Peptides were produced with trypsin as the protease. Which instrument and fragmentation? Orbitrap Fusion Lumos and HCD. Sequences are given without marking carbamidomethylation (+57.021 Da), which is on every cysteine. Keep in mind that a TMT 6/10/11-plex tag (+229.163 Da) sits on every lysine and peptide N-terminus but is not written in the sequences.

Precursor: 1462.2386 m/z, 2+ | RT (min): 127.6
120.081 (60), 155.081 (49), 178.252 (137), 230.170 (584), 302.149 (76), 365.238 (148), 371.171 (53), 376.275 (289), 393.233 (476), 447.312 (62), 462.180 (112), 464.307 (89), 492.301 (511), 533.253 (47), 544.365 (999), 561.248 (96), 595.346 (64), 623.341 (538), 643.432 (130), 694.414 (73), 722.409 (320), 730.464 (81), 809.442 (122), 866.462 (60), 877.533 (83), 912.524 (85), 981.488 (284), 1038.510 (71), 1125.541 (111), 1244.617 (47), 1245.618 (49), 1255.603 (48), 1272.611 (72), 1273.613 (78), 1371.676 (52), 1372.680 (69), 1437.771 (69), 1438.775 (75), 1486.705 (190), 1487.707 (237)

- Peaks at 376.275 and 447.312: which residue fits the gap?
  The gap equals 71.037 and corresponds to alanine (A), which has a residue mass of 71.037.

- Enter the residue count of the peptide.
  Peptide length = 23 residues.

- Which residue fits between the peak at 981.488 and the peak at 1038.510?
  Gap of 57.022 observed, consistent with residue mass 57.021 for glycine (G).

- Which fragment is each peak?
  120.081 imm F, 155.081 internal-PG, 230.170 whole tag, 302.149 internal-PGF, 365.238 a1, 376.275 y1, 393.233 b1, 447.312 y2, 462.180 internal-PGFC, 464.307 a2, 492.301 b2, 544.365 y3, 561.248 internal-PGFCV, 595.346 a3, 623.341 b3, 643.432 y4, 694.414 a4, 722.409 b4, 730.464 y5, 809.442 b5, 866.462 b6, 877.533 y6, 981.488 b7, 1038.510 b8, 1125.541 b9, 1244.617 a10, 1245.618 a10 isotope, 1272.611 b10, 1273.613 b10 isotope, 1371.676 b11, 1372.680 b11 isotope, 1437.771 y11, 1438.775 y11 isotope, 1486.705 b12, 1487.707 b12 isotope

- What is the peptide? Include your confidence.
  YVMVSGDGSFVDPGFCVFSVPAK
Certainty: high
Runners-up: none close

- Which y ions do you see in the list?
  y1, y2, y3, y4, y5, y6 and y11.